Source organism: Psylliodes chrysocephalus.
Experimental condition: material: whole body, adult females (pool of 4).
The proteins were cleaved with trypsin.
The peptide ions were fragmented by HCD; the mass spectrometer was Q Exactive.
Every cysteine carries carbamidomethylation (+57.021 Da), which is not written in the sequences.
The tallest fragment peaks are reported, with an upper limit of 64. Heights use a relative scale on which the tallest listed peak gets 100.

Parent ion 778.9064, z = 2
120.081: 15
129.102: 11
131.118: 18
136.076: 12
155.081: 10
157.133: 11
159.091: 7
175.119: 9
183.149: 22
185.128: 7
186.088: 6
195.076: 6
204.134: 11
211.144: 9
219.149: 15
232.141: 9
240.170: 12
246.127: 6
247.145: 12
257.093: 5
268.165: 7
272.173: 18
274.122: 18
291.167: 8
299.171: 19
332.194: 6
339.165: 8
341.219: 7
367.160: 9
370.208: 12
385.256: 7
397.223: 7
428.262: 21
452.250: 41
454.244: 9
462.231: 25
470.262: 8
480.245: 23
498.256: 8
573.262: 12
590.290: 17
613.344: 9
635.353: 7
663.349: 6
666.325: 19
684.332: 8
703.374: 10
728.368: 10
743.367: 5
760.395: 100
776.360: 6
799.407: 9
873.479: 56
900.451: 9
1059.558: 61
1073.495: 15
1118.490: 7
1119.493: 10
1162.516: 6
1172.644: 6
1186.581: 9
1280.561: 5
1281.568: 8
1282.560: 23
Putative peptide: ETGPIWIGIQGNSGK
Confidence: 99%
Modifications: none
Error: -0.8 ppm
Explained intensity: 55%
Taxon: Psylliodes chrysocephalus
Order not shown by the fragments: E1-G3, G11-N12, G14-K15
Peak labels:
760.40: y8+
1059.56: y10+
873.48: y9+
462.23: y5+
480.25: b5-H2O+
183.15: int. PI-CO
299.17: int. GIQ
666.33: b6-H2O+
590.29: y6+
573.26: y6-NH3+
129.10: y1-H2O+
204.13: y2+
703.37: y7+
155.08: int. GP
211.14: int. PI
454.24: int. GPIW
367.16: b4-H2O+
498.26: b5+
684.33: b6+
291.17: y3+
470.26: a5+
397.22: int. PIW
159.09: immonium W
635.35: y12++
268.17: int. GPI
1172.64: y11+
186.09: int. QG
743.37: y8-NH3+